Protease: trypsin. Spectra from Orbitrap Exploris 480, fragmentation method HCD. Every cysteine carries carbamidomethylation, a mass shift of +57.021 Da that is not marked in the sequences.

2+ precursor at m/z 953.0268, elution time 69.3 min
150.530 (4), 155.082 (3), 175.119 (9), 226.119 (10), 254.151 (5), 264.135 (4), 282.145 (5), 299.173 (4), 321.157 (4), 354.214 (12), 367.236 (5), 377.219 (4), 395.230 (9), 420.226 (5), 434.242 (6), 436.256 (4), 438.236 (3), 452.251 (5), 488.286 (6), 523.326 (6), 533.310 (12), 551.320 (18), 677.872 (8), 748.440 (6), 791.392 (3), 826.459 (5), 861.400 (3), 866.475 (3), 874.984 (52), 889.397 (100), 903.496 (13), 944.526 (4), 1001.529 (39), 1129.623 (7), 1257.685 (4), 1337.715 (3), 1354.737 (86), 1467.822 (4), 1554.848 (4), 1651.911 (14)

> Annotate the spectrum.
| m/z | ion |
|---|---|
| 1354.737 | y12 |
| 874.984 | y16²⁺ |
| 1001.529 | y9 |
| 551.320 | b6 |
| 1651.911 | y15 |
| 903.496 | y17²⁺ |
| 533.310 | b6-H2O |
| 354.214 | int PQK |
| 226.119 | int PQ |
| 175.119 | y1 |
| 395.230 | int PPSL |
| 677.872 | y12²⁺ |
| 1129.623 | y10 |
| 523.326 | a6 |
| 488.286 | y4 |
| 282.145 | int PPS |
| 254.151 | b3 |
| 826.459 | y15²⁺ |
| 420.226 | b5-H2O |
| 1554.848 | y14 |
| 1467.822 | y13 |
| 264.135 | int PPS-H2O |
| 1257.685 | y11 |
| 866.475 | y16-NH3²⁺ |
| 155.082 | int GP |
| 438.236 | b5 |
| 1337.715 | y12-NH3 |
| 791.392 | y7 |

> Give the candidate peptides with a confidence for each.
VGPPSLPQKPLSSEAIER [almost certain, 99%]

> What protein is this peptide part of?
N-acetylneuraminate lyase (A0A8R2AK68), residues 442 to 459 (shared; other genes: 1).